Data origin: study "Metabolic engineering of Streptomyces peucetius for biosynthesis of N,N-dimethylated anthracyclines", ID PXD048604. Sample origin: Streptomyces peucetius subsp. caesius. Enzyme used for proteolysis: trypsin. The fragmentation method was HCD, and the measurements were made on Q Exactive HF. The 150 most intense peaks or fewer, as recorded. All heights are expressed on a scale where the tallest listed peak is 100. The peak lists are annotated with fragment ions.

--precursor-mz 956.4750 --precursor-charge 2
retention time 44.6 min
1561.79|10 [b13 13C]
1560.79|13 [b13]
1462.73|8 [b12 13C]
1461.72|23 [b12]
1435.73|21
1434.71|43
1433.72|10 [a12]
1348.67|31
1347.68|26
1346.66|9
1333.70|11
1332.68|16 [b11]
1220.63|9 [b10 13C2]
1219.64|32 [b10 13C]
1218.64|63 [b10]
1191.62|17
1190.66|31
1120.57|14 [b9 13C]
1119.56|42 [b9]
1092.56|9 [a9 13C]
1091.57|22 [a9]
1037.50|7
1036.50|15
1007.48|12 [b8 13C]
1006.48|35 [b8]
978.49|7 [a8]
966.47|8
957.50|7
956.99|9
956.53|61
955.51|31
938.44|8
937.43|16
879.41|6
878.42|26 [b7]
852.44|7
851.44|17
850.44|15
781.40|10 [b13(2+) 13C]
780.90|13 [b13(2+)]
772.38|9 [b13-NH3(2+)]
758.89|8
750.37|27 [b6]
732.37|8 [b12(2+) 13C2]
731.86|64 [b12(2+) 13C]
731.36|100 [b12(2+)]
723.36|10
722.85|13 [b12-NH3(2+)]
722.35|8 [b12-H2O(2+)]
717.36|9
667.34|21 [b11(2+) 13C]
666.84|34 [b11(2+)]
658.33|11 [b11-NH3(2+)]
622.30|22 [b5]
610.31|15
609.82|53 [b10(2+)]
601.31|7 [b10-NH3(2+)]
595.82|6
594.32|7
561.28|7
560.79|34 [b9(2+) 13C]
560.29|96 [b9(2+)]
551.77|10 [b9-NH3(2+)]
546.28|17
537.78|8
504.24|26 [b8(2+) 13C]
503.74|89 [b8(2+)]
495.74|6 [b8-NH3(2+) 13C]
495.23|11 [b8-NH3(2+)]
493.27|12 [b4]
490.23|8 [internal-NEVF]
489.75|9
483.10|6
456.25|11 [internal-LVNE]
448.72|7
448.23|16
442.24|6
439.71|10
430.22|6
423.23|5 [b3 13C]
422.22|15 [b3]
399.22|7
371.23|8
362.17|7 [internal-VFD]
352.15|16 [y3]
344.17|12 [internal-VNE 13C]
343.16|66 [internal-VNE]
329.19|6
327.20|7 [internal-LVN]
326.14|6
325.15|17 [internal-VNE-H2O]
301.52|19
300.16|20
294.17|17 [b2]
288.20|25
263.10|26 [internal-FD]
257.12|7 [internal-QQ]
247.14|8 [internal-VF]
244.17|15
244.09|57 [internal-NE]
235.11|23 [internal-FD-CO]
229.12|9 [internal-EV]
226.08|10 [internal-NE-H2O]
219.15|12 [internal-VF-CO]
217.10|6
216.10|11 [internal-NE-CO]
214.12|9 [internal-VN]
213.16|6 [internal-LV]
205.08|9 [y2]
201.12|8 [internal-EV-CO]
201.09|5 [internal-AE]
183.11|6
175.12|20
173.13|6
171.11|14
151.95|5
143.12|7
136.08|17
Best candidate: RHQAEQQQLVNEVFDA (high, 99%)
Modifications: none
Molecular formula: C81H126N26O28
Precursor mass error: +6.3 ppm
Matched intensity: 66%
Bonds covered: 13 of 15
Source protein: Multifunctional oxoglutarate decarboxylase/oxoglutarate dehydrogenase thiamine pyrophosphate-binding subunit/dihydrolipoyllysine-residue succinyltransferase subunit (OGH68_24680, A0ABY6IBF5)
Protein positions: 1246-1261
Organism: Streptomyces peucetius
Order taken from the database: R1-H2, D15-A16